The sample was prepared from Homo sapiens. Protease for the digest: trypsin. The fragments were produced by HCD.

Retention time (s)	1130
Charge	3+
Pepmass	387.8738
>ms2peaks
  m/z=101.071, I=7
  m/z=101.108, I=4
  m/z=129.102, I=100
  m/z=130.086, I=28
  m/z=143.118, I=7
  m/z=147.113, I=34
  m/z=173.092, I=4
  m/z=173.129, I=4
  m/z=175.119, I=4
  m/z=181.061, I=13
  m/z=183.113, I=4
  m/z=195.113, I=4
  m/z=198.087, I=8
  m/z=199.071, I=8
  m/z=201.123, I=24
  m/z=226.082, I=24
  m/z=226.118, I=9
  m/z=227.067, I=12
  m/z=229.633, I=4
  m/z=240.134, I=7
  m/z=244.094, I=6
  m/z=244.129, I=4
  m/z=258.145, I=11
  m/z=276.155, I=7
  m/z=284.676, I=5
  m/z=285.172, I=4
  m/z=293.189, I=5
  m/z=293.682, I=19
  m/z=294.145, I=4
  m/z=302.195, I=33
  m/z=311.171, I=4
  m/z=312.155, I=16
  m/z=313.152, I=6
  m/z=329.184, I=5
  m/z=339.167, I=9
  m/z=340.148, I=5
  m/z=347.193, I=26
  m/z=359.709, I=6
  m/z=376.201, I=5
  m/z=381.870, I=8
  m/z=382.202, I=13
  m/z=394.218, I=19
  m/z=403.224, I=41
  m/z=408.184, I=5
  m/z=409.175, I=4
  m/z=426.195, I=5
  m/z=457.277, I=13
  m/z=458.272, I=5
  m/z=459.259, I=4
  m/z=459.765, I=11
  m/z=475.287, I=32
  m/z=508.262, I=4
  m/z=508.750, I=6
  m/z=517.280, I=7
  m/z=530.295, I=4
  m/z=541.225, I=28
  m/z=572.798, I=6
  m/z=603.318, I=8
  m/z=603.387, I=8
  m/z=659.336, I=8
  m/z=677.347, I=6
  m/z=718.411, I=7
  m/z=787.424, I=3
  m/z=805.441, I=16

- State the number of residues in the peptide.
  Length: 10 residues.

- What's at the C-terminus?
  Lysine, K.

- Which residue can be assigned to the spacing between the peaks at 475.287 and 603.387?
  gap=128.100; residue=lysine (K); residue mass=128.095

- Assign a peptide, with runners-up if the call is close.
  QDISDKKAEK
P(correct): 99%

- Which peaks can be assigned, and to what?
  101.07: a1
101.11: imm. K
129.10: y1-18
130.09: y1-17
147.11: y1
173.13: internal IS-28
183.11: internal IS-18
201.12: internal IS
226.08: b2-18
227.07: b2-17
229.63: y4-17^2
244.09: b2
244.13: internal DK
258.15: y2-18
276.16: y2
293.19: y5-18^2
293.68: y5-17^2
302.20: y5^2
329.18: a3
339.17: b3-18
340.15: b3-17
347.19: y3
359.71: y6^2
381.87: precursor-18^3
382.20: precursor-17^3
394.22: y7-18^2
403.22: y7^2
426.20: b4-18
457.28: y4-18
459.26: internal SDKK
459.77: y8^2
475.29: y4
508.26: b9^2
517.28: y9^2
541.23: b5-18
603.39: y5
718.41: y6
787.42: y7-18
805.44: y7

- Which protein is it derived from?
  Calcium-binding protein 39 (CAB39, Q9Y376), residues 29 to 38.

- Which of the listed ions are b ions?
  b2 and b9.